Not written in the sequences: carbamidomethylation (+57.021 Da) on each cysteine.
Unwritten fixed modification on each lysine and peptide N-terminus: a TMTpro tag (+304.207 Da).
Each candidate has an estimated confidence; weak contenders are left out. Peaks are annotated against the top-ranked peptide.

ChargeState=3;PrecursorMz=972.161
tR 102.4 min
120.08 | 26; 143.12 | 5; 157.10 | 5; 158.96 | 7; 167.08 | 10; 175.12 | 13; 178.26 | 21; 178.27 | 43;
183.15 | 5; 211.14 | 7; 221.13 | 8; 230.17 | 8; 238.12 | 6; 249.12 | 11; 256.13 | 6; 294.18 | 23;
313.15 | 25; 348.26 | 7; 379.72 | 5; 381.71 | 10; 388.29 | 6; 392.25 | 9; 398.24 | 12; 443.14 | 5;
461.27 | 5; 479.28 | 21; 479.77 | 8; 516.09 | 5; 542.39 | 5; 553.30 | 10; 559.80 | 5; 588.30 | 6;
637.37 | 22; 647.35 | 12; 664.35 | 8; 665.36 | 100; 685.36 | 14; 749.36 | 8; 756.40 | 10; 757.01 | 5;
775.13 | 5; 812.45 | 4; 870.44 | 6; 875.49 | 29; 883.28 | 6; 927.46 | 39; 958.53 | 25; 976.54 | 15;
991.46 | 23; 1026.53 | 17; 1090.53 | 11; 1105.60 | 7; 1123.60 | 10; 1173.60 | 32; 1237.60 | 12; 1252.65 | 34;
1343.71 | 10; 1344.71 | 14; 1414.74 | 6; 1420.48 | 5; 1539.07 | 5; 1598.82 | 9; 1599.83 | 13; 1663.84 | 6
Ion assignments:
175.12: y1+
749.36: y7+
991.46: y10+
1090.53: y11+
1237.60: y12+
392.25: b1+
479.28: b2+
665.36: b3+
875.49: b5+
976.54: b6+
1123.60: b7+
1252.65: b8+
685.36: y7-CH4SO+
756.40: y8-CH4SO+
870.44: y9-CH4SO+
927.46: y10-CH4SO+
1026.53: y11-CH4SO+
1173.60: y12-CH4SO+
1343.71: y14-CH4SO+
1414.74: y15-CH4SO+
1598.82: y17-CH4SO+
461.27: b2-H2O+
647.35: b3-H2O+
958.53: b6-H2O+
1105.60: b7-H2O+
637.37: a3+
157.10: int. VG
183.15: int. PL-CO
211.14: int. PL
221.13: int. TF-CO
238.12: int. PSA-H2O
249.12: int. TF
256.13: int. PSA
313.15: int. PSAG
588.30: int. PLTFE
120.08: F immonium
1344.71: y14-CH4SO+ M+1
1599.83: y17-CH4SO+ M+1
Putative peptide: SSWPLTFEPSAGIFVGNAGAM(ox)GLER (99%)
PTMs: oxidation on M21 | Molecular formula: C125[13C]7H201N31[15N]2O39S | Theoretical neutral mass: 2913.4656 Da | Taxon: Mus musculus | Order not shown by the fragments: P4-L5, P9-I13, G16-A18, G19-E24

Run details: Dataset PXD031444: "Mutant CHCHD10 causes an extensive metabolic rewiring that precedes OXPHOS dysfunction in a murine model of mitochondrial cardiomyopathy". The analysed material came from Mus musculus. Sample details: material: heart. Proteins were cut into peptides with trypsin. The spectra come from Orbitrap Fusion Lumos, and fragmentation was by HCD.